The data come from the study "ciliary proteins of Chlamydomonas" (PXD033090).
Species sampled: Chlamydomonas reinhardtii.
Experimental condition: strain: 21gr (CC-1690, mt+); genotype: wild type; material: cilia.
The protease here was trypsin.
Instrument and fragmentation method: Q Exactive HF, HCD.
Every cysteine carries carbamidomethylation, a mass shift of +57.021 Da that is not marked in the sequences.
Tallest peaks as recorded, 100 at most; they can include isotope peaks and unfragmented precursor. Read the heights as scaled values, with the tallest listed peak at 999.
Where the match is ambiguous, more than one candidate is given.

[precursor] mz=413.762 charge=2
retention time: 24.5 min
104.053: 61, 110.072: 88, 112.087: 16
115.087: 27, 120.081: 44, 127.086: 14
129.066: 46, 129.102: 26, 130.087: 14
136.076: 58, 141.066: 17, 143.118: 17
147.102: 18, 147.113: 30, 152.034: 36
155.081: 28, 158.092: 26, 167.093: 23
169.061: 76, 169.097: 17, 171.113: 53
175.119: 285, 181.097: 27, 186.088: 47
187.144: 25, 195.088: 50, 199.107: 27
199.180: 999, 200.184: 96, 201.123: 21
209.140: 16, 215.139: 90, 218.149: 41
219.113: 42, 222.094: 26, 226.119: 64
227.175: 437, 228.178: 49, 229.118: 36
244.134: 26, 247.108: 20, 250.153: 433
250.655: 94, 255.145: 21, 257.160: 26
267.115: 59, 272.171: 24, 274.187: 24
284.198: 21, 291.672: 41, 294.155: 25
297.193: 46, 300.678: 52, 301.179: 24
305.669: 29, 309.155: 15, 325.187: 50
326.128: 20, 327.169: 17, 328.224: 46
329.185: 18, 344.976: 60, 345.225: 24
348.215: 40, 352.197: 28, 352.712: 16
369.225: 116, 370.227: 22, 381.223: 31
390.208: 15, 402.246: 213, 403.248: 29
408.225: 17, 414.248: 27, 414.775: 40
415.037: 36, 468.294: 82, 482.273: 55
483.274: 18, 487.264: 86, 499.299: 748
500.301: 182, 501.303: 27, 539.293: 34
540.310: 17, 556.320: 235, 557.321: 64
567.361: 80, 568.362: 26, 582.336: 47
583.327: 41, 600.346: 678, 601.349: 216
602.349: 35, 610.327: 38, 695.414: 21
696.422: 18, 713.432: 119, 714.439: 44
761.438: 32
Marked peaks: a2 199.18, y5 499.30, y6 600.35, b2 227.18, y5++ 250.15, y1 175.12, y6 iso1 601.35, y4 402.25, y5 iso1 500.30, y7 713.43, a2 iso1 200.18, y5++ iso1 250.66, internal-IT 215.14, internal-PGA 226.12, y5-NH3 482.27, internal-AV 171.11, y6++ 300.68, internal-PGAV 325.19, b2 iso1 228.18, y6-H2O 582.34, b3 328.22, internal-GA 129.07, y7 iso1 714.44, y6-H2O++ 291.67, y7-H2O++ 348.22, y6 iso2 602.35, y4 iso1 403.25, internal-PG 155.08, internal-TP 199.11, internal-TP-H2O 181.10, y5 iso2 501.30, y1-NH3 158.09, y2-NH3 257.16, internal-IT-CO 187.14, y2 274.19, y6++ iso1 301.18, y3 345.23, y7-H2O 695.41, y5-NH3 iso1 483.27, y7-H2O iso1 696.42, internal-AV-CO 143.12, immonium R-NH3 112.09, internal-PG-CO 127.09
Possible sequences:
  IITPGAVR (0.99)
PTMs: none
Monoisotopic mass: 825.5072 Da
Share of listed intensity explained: 71%
From protein: FAS1 domain-containing protein (CHLRE_12g492650v5, A0A2K3D1W6)
Organism: Chlamydomonas reinhardtii
Termini: one end was not made by the enzyme
Residues whose order the peaks leave open: none